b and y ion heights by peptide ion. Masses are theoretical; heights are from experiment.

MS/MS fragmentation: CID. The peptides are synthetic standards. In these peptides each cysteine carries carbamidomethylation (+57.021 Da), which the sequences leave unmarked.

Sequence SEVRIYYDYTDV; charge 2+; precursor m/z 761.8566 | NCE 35
217.082 10 b(2)+
233.113 43 y(2)+
316.150 27 b(3)+
334.161 105 y(3)+
456.235 28 b(7)++
472.251 58 b(4)+
497.224 168 y(4)+
513.748 49 b(8)++
585.336 135 b(5)+
595.280 294 b(9)++
604.285 340 y(9)++
612.251 269 y(5)+
645.804 373 b(10)++
703.317 999 b(11)++
718.341 90 y(11)++
748.399 355 b(6)+
775.314 90 y(6)+
911.462 346 b(7)+
938.378 81 y(7)+
1026.489 210 b(8)+
1051.462 39 y(8)+
1189.552 253 b(9)+
1207.563 203 y(9)+
1290.600 214 b(10)+
1306.631 15 y(10)+
1405.627 36 b(11)+
1435.674 2 y(11)+

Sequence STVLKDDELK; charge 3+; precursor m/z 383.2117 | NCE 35
147.113 20 y(1)+
189.087 133 b(2)+
195.123 5 y(3)++
260.197 84 y(2)+
265.171 7 b(5)++
288.155 16 b(3)+
310.150 13 y(5)++
322.684 6 b(6)++
374.198 183 y(6)++
380.198 1 b(7)++
389.239 9 y(3)+
401.239 19 b(4)+
430.740 249 y(7)++
444.719 80 b(8)++
480.274 999 y(8)++
501.261 57 b(9)++
504.266 14 y(4)+
529.334 4 b(5)+
530.798 90 y(9)++
619.293 22 y(5)+
644.361 2 b(6)+
747.388 8 y(6)+
759.388 1 b(7)+
860.472 1 y(7)+
888.431 3 b(8)+

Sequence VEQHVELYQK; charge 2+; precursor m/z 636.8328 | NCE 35
229.118 101 b(2)+
275.171 119 y(2)+
297.156 1 b(5)++
340.684 6 y(5)++
357.177 99 b(3)+
390.219 1 y(6)++
418.219 12 b(7)++
438.235 374 y(3)+
458.748 142 y(7)++
494.236 314 b(4)+
499.751 25 b(8)++
522.777 496 y(8)++
551.319 499 y(4)+
563.780 24 b(9)++
593.304 564 b(5)+
680.361 999 y(5)+
722.347 381 b(6)+
779.430 912 y(6)+
835.431 444 b(7)+
916.489 921 y(7)+
998.494 386 b(8)+
1044.547 243 y(8)+
1126.553 333 b(9)+
1173.590 20 y(9)+

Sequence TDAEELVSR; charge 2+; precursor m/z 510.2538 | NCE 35
175.119 45 y(1)+
217.082 410 b(2)+
262.151 451 y(2)+
288.119 151 b(3)+
302.177 1 y(5)++
361.219 493 y(3)+
366.698 3 y(6)++
402.217 82 y(7)++
417.162 203 b(4)+
459.730 15 y(8)++
474.303 470 y(4)+
546.204 160 b(5)+
603.346 678 y(5)+
659.288 246 b(6)+
732.389 441 y(6)+
758.357 295 b(7)+
803.426 999 y(7)+
845.389 44 b(8)+
918.453 47 y(8)+

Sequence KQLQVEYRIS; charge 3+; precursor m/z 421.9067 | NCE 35
129.084 52 b(2)++
188.121 1 y(3)++
219.134 30 y(2)+
249.655 207 b(4)++
257.161 13 b(2)+
269.653 85 y(4)++
299.190 207 b(5)++
334.174 113 y(5)++
363.711 621 b(6)++
370.245 103 b(3)+
375.235 117 y(3)+
383.708 264 y(6)++
445.243 65 b(7)++
447.738 43 y(7)++
498.303 531 b(4)+
504.280 50 y(8)++
523.293 123 b(8)++
538.298 999 y(4)+
568.309 81 y(9)++
579.835 330 b(9)++
597.372 250 b(5)+
667.341 444 y(5)+
726.414 38 b(6)+
766.409 90 y(6)+
894.468 1 y(7)+
1007.552 1 y(8)+

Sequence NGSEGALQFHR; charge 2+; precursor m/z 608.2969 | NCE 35
172.072 11 b(2)+
175.119 62 y(1)+
259.104 63 b(3)+
312.178 282 y(2)+
350.698 13 y(5)++
386.217 14 y(6)++
388.146 77 b(4)+
414.727 166 y(7)++
445.168 15 b(5)+
459.246 646 y(3)+
479.249 215 y(8)++
516.205 165 b(6)+
521.241 34 b(10)++
522.765 567 y(9)++
551.275 266 y(10)++
587.305 680 y(4)+
629.289 90 b(7)+
700.389 647 y(5)+
757.348 110 b(8)+
771.426 226 y(6)+
828.448 999 y(7)+
904.416 58 b(9)+
957.490 325 y(8)+
1041.475 251 b(10)+
1044.522 63 y(9)+
1101.544 7 y(10)+